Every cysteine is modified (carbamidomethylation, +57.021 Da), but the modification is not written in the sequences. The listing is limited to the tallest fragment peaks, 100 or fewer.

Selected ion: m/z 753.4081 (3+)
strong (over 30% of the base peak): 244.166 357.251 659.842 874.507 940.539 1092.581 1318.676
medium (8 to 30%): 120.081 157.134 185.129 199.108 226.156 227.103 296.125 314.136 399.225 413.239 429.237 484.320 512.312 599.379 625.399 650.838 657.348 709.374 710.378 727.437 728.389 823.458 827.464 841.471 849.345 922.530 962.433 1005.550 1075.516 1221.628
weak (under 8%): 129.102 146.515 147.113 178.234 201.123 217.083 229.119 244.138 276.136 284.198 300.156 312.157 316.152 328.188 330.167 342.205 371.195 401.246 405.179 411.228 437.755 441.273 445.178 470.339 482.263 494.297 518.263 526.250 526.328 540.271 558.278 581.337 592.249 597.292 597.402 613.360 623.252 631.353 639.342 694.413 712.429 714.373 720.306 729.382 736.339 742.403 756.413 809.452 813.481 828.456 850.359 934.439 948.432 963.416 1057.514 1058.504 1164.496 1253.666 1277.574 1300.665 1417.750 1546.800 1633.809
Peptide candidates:
  ALVDILSEVPESMFQEILPK, probability 99%
Mods: none; Formula: C103H168N22O32S; Precursor error: +4.8 ppm; Explained intensity: 78%; Backbone bonds with an ion: 18 of 19; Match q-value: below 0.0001; Source protein: Myb-binding protein 1A (Mybbp1a, Q7TPV4); Residues: 178-197; Species: Mus musculus; Order not shown by the fragments: A1-L2
Annotated peaks: [(1318.68, "y11"), (659.84, "y11^2"), (244.17, "y2"), (874.51, "y7"), (1092.58, "y9"), (940.54, "b9"), (357.25, "y3"), (841.47, "b8"), (185.13, "b2"), (512.31, "b5"), (727.44, "y6"), (157.13, "a2"), (399.23, "b4"), (227.10, "int. PE"), (823.46, "b8-18"), (625.40, "b6"), (650.84, "y11-18^2"), (1005.55, "y8"), (1221.63, "y10"), (599.38, "y5"), (314.14, "int. PES"), (709.37, "y12^2"), (199.11, "int. PE-28"), (120.08, "imm F"), (429.24, "int. DILS"), (226.16, "y2-18"), (922.53, "b9-18"), (296.13, "int. PES-18"), (470.34, "y4"), (720.31, "int. PESMFQ"), (437.76, "y7^2"), (712.43, "b7"), (284.20, "b3"), (328.19, "int. LVD"), (217.08, "int. SE"), (147.11, "y1"), (518.26, "int. FQEI"), (694.41, "b7-18"), (330.17, "int. LSE"), (276.14, "int. FQ"), (1300.67, "y11-18"), (201.12, "int. LS"), (441.27, "int. LVDI"), (342.21, "int. DIL"), (1417.75, "y12"), (312.16, "int. LSE-18"), (316.15, "int. SEV"), (371.20, "int. QEI"), (592.25, "int. PESMF"), (129.10, "y1-18"), (229.12, "int. DI"), (445.18, "int. PESM"), (597.40, "a6"), (813.48, "a8"), (405.18, "int. FQE"), (494.30, "b5-18"), (1253.67, "b12"), (1633.81, "y14"), (1546.80, "y13")]

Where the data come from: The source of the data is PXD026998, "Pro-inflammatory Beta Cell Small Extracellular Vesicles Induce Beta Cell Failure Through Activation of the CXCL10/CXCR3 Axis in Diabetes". This one is from Mus musculus. Proteins were cut into peptides with trypsin. Setup: Orbitrap Fusion Lumos, HCD.